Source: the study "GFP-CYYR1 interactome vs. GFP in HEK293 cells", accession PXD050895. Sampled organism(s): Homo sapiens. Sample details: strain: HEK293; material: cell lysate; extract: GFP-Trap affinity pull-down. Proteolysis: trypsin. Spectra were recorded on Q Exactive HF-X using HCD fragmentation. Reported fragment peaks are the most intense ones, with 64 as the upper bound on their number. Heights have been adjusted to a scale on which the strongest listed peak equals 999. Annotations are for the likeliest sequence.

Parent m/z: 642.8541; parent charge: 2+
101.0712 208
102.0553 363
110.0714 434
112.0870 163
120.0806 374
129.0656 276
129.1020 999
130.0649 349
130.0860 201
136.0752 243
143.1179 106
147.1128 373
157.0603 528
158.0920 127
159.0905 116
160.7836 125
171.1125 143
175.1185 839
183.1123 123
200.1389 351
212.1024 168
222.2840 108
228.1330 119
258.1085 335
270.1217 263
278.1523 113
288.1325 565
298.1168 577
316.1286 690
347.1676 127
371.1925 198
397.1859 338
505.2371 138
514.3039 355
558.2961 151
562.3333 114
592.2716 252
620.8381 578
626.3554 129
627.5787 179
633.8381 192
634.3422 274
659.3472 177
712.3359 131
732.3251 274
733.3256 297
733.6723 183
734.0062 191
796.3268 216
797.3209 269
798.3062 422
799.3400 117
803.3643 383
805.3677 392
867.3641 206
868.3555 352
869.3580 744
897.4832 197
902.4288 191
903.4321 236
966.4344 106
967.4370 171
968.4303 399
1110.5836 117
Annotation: a(2) = 101.0712, imm. E = 102.0553, imm. R-NH3 = 112.0870, b(2) = 129.0656, y(1)-NH3 = 158.0920, y(1) = 175.1185, b(3) = 258.1085, b(4) = 371.1925, y(9)++ = 514.3039, y(5) = 558.2961, b(6) = 626.3554, prec-NH3++ = 634.3422, y(6) = 659.3472, y(8)-NH3 = 897.4832, b(11) = 1110.5836
Suggested sequence: GAEIVRTPTNAR (confident)
Modified residues: none; Calculated mass: 1283.6946 Da; Precursor error: -0.7 ppm; Intensity explained: 22%; Bond coverage: 6 of 11; Source protein: Cystathionine beta-synthase (CBS, P35520); Peptide ends: one end was not made by the enzyme